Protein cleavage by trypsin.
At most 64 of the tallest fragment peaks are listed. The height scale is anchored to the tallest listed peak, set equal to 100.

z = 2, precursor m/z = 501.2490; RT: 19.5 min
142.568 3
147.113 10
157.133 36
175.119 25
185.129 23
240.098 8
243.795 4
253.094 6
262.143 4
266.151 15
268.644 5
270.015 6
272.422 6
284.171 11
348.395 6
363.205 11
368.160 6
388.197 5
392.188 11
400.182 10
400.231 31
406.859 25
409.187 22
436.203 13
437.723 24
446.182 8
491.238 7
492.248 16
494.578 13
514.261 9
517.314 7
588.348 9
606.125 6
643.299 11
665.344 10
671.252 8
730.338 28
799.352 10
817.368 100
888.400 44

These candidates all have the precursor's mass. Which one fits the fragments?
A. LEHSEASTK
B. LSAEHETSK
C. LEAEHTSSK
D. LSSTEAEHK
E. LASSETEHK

E = LASSETEHK. Count of matched b and y ions: 2 for A, 3 for B, 2 for C, 3 for D and 9 for E.

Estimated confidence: confident, 99%
Ions assigned:
147.113	y1 +K
284.171	y2 +H
514.261	y4 +TE
643.299	y5 +E
730.338	y6 +S
817.368	y7 +S
409.187	y7^2
888.400	y8 +A
185.129	b2 +LA
799.352	y7-H2O
400.182	y7-H2O^2
157.133	a2
492.248	precursor-H2O^2